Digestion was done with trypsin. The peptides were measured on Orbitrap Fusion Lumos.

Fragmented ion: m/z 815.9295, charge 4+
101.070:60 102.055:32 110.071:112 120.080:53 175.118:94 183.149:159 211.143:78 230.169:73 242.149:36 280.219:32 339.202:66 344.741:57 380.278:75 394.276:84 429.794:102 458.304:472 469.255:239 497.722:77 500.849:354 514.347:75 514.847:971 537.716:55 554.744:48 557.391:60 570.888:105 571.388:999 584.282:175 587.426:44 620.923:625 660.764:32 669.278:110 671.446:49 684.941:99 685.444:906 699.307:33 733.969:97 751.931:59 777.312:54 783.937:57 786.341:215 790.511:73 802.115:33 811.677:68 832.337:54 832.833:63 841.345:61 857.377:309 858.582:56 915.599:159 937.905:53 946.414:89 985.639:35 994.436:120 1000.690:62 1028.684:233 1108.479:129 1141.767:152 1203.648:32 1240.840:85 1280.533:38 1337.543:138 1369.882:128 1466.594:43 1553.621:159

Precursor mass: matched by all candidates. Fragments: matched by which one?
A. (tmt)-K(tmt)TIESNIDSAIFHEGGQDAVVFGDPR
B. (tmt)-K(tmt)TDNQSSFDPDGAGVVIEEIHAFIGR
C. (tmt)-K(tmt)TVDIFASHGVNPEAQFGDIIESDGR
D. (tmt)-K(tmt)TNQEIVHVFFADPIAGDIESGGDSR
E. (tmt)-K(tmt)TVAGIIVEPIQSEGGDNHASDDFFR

Answer: E
Per candidate, the matched b and y ions number 3 for A, 3 for B, 4 for C, 3 for D and 36 for E.

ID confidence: 99%
Annotation:
b7++: 571.388
b6++: 514.847
b9++: 685.444
b8++: 620.923
b5++: 458.304
y7: 857.377
y3: 469.255
b6: 1028.684
y6: 786.341
y4: 584.282
y14: 1553.621
b5: 915.599
int(PI-CO): 183.149
b7: 1141.767
y12: 1337.543
y9: 1108.479
b9: 1369.882
y8: 994.436
imm(H): 110.071
y12++: 669.278
b4++: 429.794
b10++: 733.969
y1: 175.118
y17++: 946.414
b8: 1240.840
b3++: 394.276
int(PI): 211.143
y8++: 497.722
tag ion: 230.169
b11++: 790.511
precursor-NH3++++: 811.677
int(PIQ): 339.202
y15-NH3++: 832.833
a6: 1000.690
y15++: 841.345
imm(Q): 101.070
b2++: 344.741
b4: 858.582
y14++: 777.312
y15-H2O++: 832.337
imm(F): 120.080
y17-NH3++: 937.905
b2-NH3: 671.446
y9++: 554.744
b1: 587.426
y13: 1466.594
y11: 1280.533
int(IQ): 242.149
b19+++: 802.115
y5: 699.307
y12-NH3++: 660.764
imm(E): 102.055